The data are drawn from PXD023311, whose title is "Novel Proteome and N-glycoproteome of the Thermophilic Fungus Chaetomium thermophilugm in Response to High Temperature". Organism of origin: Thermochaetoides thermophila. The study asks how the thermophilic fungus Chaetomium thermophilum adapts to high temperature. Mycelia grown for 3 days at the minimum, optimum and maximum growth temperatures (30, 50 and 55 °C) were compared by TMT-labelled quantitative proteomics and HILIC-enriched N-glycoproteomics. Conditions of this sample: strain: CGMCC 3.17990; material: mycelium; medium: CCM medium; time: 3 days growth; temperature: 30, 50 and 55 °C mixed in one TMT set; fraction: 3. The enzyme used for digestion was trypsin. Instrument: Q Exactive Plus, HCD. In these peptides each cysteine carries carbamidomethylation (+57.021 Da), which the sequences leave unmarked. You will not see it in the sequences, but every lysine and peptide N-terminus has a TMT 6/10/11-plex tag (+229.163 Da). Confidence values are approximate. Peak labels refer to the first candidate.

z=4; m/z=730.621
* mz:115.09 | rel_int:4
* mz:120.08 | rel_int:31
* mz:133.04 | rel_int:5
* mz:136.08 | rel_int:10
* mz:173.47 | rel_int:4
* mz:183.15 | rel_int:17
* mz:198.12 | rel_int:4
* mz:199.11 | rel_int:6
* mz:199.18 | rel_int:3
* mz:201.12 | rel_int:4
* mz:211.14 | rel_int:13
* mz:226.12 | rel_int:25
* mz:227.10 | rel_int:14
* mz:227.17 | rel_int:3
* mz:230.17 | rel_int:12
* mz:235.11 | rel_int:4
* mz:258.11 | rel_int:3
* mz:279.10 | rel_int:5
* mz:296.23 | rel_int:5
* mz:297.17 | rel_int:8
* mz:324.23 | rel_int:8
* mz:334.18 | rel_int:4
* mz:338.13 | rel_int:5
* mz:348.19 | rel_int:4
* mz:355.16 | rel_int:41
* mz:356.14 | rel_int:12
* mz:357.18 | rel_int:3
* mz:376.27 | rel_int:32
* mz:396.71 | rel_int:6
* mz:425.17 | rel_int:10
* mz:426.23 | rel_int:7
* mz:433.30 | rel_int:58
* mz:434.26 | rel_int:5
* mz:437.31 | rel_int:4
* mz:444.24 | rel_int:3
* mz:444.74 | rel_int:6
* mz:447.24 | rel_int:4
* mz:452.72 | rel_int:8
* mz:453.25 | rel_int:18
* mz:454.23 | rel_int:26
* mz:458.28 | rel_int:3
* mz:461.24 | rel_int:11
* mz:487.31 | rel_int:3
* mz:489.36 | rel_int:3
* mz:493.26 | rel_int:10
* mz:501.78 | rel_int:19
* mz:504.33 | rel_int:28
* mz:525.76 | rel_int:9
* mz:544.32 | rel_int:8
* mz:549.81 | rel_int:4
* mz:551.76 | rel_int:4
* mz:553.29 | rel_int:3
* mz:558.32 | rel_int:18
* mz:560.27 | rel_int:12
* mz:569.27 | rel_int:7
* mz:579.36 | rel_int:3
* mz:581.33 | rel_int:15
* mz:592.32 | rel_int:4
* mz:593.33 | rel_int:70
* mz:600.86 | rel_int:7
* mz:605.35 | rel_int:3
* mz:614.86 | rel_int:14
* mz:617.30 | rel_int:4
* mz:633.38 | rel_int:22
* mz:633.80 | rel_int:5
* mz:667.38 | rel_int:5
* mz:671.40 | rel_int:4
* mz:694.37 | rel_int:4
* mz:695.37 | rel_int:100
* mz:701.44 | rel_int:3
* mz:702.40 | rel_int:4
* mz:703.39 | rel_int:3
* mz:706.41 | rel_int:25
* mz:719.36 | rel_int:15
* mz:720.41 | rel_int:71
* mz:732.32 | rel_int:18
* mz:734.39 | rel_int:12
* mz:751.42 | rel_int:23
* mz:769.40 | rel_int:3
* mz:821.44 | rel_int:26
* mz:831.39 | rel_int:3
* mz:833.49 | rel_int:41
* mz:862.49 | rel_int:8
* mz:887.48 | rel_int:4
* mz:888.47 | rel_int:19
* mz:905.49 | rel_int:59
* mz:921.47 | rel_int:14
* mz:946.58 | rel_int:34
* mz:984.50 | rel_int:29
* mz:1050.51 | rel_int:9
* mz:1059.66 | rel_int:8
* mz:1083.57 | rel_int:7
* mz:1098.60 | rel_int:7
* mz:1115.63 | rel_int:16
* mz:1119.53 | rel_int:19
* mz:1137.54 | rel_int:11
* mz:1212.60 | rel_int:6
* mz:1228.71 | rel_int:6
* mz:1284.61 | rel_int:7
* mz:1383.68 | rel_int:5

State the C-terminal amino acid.
It is lysine (K).

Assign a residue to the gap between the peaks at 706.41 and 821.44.
It works out to 115.03, which fits aspartate (D) (residue mass 115.03).

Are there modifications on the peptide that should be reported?
No, none to report.

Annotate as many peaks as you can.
{"376.27": "y1", "433.30": "y2", "593.33": "y3", "297.17": "y3 2+", "706.41": "y4", "821.44": "y5", "984.50": "y6", "1083.57": "y7", "1212.60": "y8", "719.36": "y10 2+", "434.26": "b2", "581.33": "b3", "695.37": "b4", "921.47": "b6", "1050.51": "b7", "1137.54": "b8", "1284.61": "b9", "1383.68": "b10", "1119.53": "b8-H2O", "667.38": "a4", "334.18": "SFV internal", "338.13": "PEE-H2O internal", "355.16": "PQE internal", "356.14": "PEE internal", "357.18": "QEV internal", "454.23": "VPQE internal", "617.30": "PQEVY internal", "732.32": "PQEVYD internal", "120.08": "immonium F", "133.04": "immonium C(cam)", "136.08": "immonium Y", "230.17": "cleaved tag"}

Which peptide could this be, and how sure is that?
FGFNPEESFVVPQEVYDLCGK
Confidence: 99%

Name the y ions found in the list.
y1, y2, y3, y4, y5, y6, y7, y8 and y10.

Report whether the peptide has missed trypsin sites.
Zero missed sites.

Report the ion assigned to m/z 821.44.
The annotation at m/z 821.44 is y5, which stands for the last 5 residues (DLCGK), charge 1+.

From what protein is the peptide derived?
Transketolase (CTHT_0066780, G0SGL7, Chaetomium thermophilum), residues 280 to 300.